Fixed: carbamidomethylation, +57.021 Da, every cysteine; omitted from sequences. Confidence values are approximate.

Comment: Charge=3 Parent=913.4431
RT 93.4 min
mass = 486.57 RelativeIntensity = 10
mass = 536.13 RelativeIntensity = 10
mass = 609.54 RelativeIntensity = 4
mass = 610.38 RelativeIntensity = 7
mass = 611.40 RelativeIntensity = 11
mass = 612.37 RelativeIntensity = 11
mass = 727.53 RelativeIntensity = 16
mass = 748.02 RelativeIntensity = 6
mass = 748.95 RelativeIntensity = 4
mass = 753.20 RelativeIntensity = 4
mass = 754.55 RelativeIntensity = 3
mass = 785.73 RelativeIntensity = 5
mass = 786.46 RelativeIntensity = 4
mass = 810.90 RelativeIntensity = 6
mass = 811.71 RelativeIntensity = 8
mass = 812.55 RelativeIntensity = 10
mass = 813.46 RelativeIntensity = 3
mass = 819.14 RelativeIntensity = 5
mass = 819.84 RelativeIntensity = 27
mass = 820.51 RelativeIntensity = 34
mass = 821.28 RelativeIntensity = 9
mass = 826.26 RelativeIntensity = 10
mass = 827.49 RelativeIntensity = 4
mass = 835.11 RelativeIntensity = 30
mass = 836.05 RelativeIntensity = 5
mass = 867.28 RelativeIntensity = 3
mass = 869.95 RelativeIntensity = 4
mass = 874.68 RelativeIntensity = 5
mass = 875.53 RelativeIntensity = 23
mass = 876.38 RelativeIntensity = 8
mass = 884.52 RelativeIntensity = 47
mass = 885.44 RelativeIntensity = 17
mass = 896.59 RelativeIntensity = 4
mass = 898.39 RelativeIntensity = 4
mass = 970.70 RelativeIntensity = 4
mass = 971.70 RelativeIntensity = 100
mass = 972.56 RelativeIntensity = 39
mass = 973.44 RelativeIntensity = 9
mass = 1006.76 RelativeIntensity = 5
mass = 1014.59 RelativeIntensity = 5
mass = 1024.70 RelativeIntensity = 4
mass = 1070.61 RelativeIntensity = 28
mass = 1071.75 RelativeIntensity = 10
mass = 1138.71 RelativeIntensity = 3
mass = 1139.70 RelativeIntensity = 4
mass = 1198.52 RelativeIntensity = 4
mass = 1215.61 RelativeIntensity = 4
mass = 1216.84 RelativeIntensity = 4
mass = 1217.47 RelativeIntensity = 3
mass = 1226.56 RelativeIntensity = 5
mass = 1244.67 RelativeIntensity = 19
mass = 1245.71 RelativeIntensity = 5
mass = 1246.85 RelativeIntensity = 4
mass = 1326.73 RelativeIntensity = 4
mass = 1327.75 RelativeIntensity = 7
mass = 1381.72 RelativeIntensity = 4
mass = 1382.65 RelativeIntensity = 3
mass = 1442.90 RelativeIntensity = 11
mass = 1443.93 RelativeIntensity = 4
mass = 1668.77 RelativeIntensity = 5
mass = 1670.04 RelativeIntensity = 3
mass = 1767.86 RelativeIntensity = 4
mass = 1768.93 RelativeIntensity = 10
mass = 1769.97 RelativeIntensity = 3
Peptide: SIMDHPEATFDPGNGVVPFPNDLLR, probability 90%
PTMs: none
Calculated monoisotopic mass: 2737.3170 Da
Mass error: -3.5 ppm
Matched intensity: 56%
Bonds covered: 6 of 24
Species: Myxococcus xanthus
Neutral mass: 2737.307 Da
Fragment matches: 486.57 y8 2+; 536.13 y9 2+; 612.37 y5-H2O; 727.53 y6; 785.73 b15 2+; 826.26 b16-H2O 2+; 835.11 b16 2+; 874.68 y7; 875.53 b17-H2O 2+; 884.52 b17 2+; 971.70 y8; 972.56 y8 13C; 1006.76 b19 2+; 1070.61 y9; 1071.75 y9 13C; 1244.67 b11; 1245.71 b11 13C; 1668.77 b16; 1767.86 b17

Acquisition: The sample analysed here came from Myxococcus xanthus DK 1622. The sample: strain: DK1622; material: colony cells from interaction zone; medium: CTT agar (1.5%); pairing: wild type with wild type (non-boundary); genotype: wild type. Peptides were produced with trypsin as the protease. Instrument: LTQ Orbitrap Velos; fragmentation: CID. MS2 resolution: low (0.5 m/z tolerance).